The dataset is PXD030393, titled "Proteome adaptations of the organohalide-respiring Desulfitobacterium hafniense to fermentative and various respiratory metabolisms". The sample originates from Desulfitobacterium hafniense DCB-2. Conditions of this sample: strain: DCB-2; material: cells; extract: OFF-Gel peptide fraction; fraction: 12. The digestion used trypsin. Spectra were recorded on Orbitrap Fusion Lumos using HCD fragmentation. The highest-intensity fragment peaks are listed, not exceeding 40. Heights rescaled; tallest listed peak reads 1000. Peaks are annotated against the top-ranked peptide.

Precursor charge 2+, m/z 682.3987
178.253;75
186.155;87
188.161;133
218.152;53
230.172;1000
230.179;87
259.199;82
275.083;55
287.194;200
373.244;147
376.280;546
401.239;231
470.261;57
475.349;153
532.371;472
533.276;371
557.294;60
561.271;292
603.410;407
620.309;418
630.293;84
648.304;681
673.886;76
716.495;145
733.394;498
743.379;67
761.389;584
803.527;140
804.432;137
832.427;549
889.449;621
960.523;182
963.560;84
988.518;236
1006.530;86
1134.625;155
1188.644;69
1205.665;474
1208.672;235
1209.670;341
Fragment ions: 376.280 y1, 475.349 y2, 532.371 y3, 603.410 y4, 716.495 y5, 803.527 y6, 963.560 y7, 287.194 b1, 401.239 b2, 561.271 b3, 648.304 b4, 761.389 b5, 832.427 b6, 889.449 b7, 988.518 b8, 630.293 b4-H2O, 743.379 b5-H2O, 259.199 a1, 373.244 a2, 533.276 a3, 620.309 a4, 733.394 a5, 804.432 a6, 960.523 a8, 673.886 prec-NH3²⁺, 275.083 int. NC[+57.0215], 230.172 cleaved tag
Peptide candidates:
#1 [+229.1629]-GNC[+57.0215]SLAGVK[+229.1629] (high, 99%)
Backbone bonds with an ion: 8 of 8
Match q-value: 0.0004
From protein: Argininosuccinate synthase (argG, B8FWX2)
Residues: 345-353
Protein's organism: Desulfitobacterium hafniense
Order not fixed by the main ion series: none